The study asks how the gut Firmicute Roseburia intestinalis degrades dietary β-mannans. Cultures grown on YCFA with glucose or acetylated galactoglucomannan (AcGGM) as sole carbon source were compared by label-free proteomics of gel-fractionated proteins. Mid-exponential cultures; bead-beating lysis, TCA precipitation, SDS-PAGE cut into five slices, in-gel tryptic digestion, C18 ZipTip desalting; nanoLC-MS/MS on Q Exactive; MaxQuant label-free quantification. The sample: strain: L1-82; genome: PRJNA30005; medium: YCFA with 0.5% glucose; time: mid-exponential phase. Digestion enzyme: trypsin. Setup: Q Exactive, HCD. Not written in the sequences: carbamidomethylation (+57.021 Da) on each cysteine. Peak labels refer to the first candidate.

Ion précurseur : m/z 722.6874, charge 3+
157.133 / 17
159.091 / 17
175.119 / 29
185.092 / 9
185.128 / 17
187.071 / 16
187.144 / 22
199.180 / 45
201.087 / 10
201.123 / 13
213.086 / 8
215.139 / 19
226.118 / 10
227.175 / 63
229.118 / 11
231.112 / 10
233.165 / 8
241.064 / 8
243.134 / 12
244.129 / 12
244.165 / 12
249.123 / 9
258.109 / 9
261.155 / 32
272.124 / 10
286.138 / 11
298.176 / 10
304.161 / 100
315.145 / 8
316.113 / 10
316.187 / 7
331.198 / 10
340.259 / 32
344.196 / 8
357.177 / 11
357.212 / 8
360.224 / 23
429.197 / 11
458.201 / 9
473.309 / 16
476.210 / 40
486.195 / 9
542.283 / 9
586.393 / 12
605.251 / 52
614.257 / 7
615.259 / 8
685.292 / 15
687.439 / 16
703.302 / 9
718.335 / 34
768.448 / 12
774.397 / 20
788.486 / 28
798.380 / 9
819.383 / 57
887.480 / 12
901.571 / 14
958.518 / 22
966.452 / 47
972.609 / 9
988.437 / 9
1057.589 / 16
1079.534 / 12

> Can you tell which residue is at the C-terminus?
Arginine (R)

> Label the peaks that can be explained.
159.091 -> imm W, 175.119 -> y1+, 213.086 -> b2-H2O+, 272.124 -> internal-GDV, 286.138 -> internal-LGD, 304.161 -> y2+, 357.177 -> internal-ALGD, 458.201 -> y4-H2O+, 476.210 -> y4+, 486.195 -> b4-H2O+, 605.251 -> y5+, 614.257 -> b5-H2O+, 685.292 -> b6-H2O+, 703.302 -> b6+, 718.335 -> y6+, 798.380 -> b7-H2O+, 819.383 -> y7+, 966.452 -> y8+, 988.437 -> b9+, 1079.534 -> y9+

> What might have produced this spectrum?
ETSWQALGDVLFTIEGDER
Match confidence: 0.99
Likely also present: LLIIAEDIEGEALTTLIVNK [z=3] - 227.175 -> b2+, 261.155 -> y2+, 340.259 -> b3+, 360.224 -> y3+, 473.309 -> y4+, 586.393 -> y5+, 687.439 -> y6+, 768.448 -> b7+, 788.486 -> y7+, 901.571 -> y8+, 972.609 -> y9+